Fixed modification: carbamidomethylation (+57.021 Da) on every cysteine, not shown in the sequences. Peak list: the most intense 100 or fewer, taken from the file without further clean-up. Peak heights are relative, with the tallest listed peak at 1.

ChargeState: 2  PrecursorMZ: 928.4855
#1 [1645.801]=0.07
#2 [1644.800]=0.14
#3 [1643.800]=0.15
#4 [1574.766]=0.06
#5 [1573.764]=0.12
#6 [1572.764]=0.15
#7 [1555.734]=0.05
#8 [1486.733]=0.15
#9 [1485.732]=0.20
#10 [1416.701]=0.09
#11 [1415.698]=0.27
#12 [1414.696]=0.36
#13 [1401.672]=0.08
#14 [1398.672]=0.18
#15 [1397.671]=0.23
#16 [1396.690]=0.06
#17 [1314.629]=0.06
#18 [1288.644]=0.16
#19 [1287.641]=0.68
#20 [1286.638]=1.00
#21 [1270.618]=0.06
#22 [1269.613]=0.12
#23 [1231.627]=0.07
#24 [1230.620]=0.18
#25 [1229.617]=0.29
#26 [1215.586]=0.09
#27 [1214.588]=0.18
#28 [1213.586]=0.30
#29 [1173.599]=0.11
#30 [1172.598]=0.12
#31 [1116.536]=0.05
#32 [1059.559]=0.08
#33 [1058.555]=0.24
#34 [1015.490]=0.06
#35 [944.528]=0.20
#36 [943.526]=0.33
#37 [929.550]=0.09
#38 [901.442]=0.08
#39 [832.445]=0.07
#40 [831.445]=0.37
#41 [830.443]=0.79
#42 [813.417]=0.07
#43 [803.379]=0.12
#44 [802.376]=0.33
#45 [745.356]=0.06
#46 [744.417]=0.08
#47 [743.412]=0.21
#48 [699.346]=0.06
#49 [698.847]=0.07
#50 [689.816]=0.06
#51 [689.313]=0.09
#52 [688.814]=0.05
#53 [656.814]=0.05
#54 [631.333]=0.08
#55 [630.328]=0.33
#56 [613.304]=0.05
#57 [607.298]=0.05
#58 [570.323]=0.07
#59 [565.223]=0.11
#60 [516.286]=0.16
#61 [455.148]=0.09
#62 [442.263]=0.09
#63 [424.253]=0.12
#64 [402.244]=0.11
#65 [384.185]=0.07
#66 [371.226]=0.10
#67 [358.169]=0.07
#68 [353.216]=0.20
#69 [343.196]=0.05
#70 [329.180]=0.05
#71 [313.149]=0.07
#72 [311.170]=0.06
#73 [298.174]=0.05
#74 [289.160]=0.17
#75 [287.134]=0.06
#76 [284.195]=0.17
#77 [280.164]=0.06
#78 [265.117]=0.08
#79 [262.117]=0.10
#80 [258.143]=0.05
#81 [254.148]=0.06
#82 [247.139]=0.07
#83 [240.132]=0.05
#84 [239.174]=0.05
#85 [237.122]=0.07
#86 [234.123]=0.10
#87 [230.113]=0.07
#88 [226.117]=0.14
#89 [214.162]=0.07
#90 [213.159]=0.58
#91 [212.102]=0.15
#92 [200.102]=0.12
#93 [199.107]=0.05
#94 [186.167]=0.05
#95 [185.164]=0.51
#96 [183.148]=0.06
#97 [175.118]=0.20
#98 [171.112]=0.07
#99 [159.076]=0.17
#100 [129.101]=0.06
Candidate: LVASAQGGNDISLNNLNR
Match probability: 99%
Precursor error: +0.9 ppm; Matched intensity: 78%; Protein's organism: Sparus aurata; Residues whose order the peaks leave open: L1-V2
Annotated peaks:
159.076 → internal-AS
171.112 → internal-VA
175.118 → y1
185.164 → a2
186.167 → a2 iso1
200.102 → internal-AQ
212.102 → internal-ASA-H2O
213.159 → b2
214.162 → b2 iso1
230.113 → internal-ASA
240.132 → internal-VAS-H2O
258.143 → internal-VAS
284.195 → b3
287.134 → internal-SAQ
289.160 → y2
329.180 → internal-VASA
353.216 → b4-H2O
358.169 → internal-ASAQ
371.226 → b4
402.244 → y3
424.253 → b5-H2O
442.263 → b5
516.286 → y4
570.323 → b6
613.304 → y5-NH3
630.328 → y5
631.333 → y5 iso1
698.847 → y13-H2O^2+
699.346 → y13-H2O^2+ iso1
743.412 → y6
744.417 → y6 iso1
813.417 → y7-NH3
830.443 → y7
831.445 → y7 iso1
832.445 → y7 iso2
943.526 → y8
944.528 → y8 iso1
1058.555 → y9
1059.559 → y9 iso1
1172.598 → y10
1173.599 → y10 iso1
1229.617 → y11
1230.620 → y11 iso1
1231.627 → y11 iso2
1269.613 → y12-NH3
1270.618 → y12-NH3 iso1
1286.638 → y12
1287.641 → y12 iso1
1288.644 → y12 iso2
1396.690 → y13-H2O
1397.671 → y13-NH3
1398.672 → y13-NH3 iso1
1414.696 → y13
1415.698 → y13 iso1
1416.701 → y13 iso2
1485.732 → y14
1486.733 → y14 iso1
1555.734 → y15-NH3
1572.764 → y15
1573.764 → y15 iso1
1574.766 → y15 iso2
1643.800 → y16
1644.800 → y16 iso1
1645.801 → y16 iso2

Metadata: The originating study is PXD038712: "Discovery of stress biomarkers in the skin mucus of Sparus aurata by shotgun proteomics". Sample: Sparus aurata. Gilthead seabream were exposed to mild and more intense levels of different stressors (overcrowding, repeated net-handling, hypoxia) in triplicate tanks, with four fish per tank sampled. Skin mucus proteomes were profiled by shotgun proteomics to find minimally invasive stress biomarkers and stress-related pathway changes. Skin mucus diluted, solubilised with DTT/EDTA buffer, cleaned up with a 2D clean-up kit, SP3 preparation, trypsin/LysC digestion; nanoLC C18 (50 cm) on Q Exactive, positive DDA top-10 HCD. Sample conditions: material: skin mucus; treatment: hypoxia. Digestion: trypsin. The measurements were made on Q Exactive.